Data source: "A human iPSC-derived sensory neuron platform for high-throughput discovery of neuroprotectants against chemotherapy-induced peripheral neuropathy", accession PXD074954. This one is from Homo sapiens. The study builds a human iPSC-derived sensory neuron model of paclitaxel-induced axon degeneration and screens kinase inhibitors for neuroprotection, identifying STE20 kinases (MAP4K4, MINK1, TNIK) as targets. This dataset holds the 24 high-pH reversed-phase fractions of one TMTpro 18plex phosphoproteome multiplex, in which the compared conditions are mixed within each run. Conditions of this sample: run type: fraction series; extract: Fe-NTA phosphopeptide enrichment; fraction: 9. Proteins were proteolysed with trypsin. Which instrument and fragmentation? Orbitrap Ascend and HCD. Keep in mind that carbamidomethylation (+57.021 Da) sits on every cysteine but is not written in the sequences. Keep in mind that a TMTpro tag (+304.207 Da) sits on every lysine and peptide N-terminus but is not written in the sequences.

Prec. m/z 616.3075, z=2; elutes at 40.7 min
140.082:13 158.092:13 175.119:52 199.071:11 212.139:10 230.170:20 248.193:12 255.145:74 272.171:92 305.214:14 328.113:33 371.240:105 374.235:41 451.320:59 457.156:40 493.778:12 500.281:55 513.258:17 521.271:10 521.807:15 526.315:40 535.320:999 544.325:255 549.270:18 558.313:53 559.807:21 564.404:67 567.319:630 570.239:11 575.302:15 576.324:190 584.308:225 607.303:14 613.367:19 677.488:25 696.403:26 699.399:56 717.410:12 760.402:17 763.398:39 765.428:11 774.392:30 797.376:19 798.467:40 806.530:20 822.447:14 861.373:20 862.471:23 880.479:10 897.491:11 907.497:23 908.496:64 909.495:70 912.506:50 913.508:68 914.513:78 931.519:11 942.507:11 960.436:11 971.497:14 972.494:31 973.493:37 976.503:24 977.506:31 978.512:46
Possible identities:
#1 S(+79.97)M(+15.99)LEVPR | 99%
PTMs: phosphorylation on S1 and oxidation on M2 | Molecular formula: C43[13C]7H88N11[15N]2O18PS | Calculated mass: 1230.6004 Da | Precursor error: +0.0 ppm | Cleavages seen: 6 of 6 | Precursor neutral mass: 1230.600 Da
Peak annotations: 175.119 -> y1, 272.171 -> y2, 371.240 -> y3, 500.281 -> y4, 613.367 -> y5, 760.402 -> y6, 861.373 -> b4, 960.436 -> b5, 158.092 -> y1-NH3, 255.145 -> y2-NH3, 696.403 -> y6-CH4SO, 521.271 -> b2-H3PO4, 763.398 -> b4-H3PO4, 797.376 -> b4-CH4SO, 862.471 -> b5-H3PO4, 567.319 -> precursor-H3PO4^2, 584.308 -> precursor-CH4SO^2, 607.303 -> precursor-H2O^2, 305.214 -> intact tag